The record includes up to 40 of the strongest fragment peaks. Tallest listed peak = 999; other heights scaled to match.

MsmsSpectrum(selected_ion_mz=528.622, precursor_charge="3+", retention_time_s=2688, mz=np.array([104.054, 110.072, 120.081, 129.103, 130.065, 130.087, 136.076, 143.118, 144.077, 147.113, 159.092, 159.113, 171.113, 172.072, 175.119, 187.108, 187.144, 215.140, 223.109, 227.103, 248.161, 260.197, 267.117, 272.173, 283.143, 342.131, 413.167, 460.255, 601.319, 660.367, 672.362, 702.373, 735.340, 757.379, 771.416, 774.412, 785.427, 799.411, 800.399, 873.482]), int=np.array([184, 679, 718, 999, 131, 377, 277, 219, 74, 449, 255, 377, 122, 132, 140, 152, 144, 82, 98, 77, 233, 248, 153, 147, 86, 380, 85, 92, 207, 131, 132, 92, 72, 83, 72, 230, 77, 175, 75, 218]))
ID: KGTIDFHLAPEDLK
Match confidence: highly likely, 90%
Formula: C72H114N18O22 | Share of listed intensity explained: 52% | Cleavages seen: 5 of 13 | From protein: Lipoprotein (FUT82_06000, A0A0B7GR82) | Location: 116-129 | Order not shown by the fragments: K1-H7, P10-D12
Peak labels: H immonium at 110.072 | F immonium at 120.081 | y(1)-H2O at 129.103 | y(1)-NH3 at 130.087 | y(1) at 147.113 | y(2) at 260.197 | internal PED at 342.131 | internal APED at 413.167 | y(5) at 601.319 | y(6) at 672.362 | a(7) at 771.416 | b(7) at 799.411

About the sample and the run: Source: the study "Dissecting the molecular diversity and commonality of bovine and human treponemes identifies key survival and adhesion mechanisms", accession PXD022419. Experimental condition: material: cell pellet. The proteins were cleaved with trypsin. Data were collected on Q Exactive.